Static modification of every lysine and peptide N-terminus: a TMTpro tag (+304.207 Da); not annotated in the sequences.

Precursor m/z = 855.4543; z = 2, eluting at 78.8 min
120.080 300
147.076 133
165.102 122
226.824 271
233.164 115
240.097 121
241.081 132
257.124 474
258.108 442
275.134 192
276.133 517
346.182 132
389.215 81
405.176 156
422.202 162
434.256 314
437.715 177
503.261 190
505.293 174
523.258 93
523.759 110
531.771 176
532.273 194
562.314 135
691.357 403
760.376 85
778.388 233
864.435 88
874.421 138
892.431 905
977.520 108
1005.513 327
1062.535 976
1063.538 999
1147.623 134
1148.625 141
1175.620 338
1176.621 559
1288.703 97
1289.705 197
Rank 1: EAGESNIGIIFQQ (high)
Molecular formula: C69[13C]7H121N17[15N]2O25
Error: -0.9 ppm
Backbone bonds with an ion: 12 of 12
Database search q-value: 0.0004
Measured neutral mass: 1708.894 Da
Stretches of unproven order: none
Labelled peaks:
| m/z | ion |
|---|---|
| 120.080 | imm F |
| 147.076 | y1 |
| 257.124 | y2-H2O |
| 258.108 | y2-NH3 |
| 275.134 | y2 |
| 276.133 | internal-FQ |
| 389.215 | internal-IFQ |
| 405.176 | y3-NH3 |
| 422.202 | y3 |
| 434.256 | b1 |
| 505.293 | b2 |
| 562.314 | b3 |
| 691.357 | b4 |
| 760.376 | b5-H2O |
| 778.388 | b5 |
| 864.435 | a6 |
| 874.421 | b6-H2O |
| 892.431 | b6 |
| 977.520 | a7 |
| 1005.513 | b7 |
| 1062.535 | b8 |
| 1063.538 | b8 isotope |
| 1147.623 | a9 |
| 1148.625 | a9 isotope |
| 1175.620 | b9 |
| 1288.703 | b10 |

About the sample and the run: Digestion: trypsin. Spectra from Orbitrap Fusion Lumos.